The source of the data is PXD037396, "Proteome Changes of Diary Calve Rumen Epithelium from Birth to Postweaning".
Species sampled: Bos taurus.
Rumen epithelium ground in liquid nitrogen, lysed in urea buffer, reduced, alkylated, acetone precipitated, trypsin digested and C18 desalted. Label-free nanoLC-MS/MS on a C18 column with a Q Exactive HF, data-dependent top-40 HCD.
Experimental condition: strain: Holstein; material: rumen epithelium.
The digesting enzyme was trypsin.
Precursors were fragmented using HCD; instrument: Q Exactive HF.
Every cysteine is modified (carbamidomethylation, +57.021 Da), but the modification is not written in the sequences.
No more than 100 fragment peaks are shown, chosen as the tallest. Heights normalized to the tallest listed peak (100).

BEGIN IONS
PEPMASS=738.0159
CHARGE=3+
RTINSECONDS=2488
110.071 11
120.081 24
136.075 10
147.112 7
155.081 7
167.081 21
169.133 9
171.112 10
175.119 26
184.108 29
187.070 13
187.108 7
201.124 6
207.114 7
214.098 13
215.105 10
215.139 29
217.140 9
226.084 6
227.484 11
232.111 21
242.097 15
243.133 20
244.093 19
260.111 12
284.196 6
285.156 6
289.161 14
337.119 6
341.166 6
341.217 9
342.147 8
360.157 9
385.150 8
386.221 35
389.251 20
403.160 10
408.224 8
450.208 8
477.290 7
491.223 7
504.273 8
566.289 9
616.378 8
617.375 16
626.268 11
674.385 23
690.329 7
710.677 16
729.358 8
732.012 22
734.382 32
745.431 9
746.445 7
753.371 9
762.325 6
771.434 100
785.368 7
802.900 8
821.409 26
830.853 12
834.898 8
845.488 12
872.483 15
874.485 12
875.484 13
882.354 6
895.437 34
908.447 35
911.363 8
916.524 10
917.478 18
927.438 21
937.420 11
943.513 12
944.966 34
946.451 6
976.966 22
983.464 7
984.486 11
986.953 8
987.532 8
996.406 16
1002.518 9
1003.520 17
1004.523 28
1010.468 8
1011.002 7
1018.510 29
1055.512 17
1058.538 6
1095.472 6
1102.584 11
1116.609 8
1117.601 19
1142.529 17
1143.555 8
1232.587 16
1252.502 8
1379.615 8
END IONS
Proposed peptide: QMVGQVNVEM[+15.9949]DATPGIDLTR with a sodium ion in place of a proton (+21.982 Da); the site is not settled (confidence 0.90)
Protein: IF rod domain-containing protein (KRT13, A0A3Q1LJB2)
Location: 249-268
Species: Bos taurus
Observed mass: 2211.026 Da
Matched peaks:
175.119 → y1
232.111 → a2
242.097 → b2-H2O
260.111 → b2
285.156 → internal VGQ
341.166 → b3-H2O
342.147 → b3-NH3
386.221 → y7^2
389.251 → y3
504.273 → y4
674.385 → y6
732.012 → precursor-H2O^3
771.434 → y7
785.368 → y14^2
802.900 → y15-CH4SO^2
834.898 → y15^2
872.483 → y8
895.437 → y17-CH4SO^2
927.438 → y17^2
943.513 → y9
944.966 → y18-CH4SO^2
976.966 → y18^2
1058.538 → y10
1252.502 → b11-NH3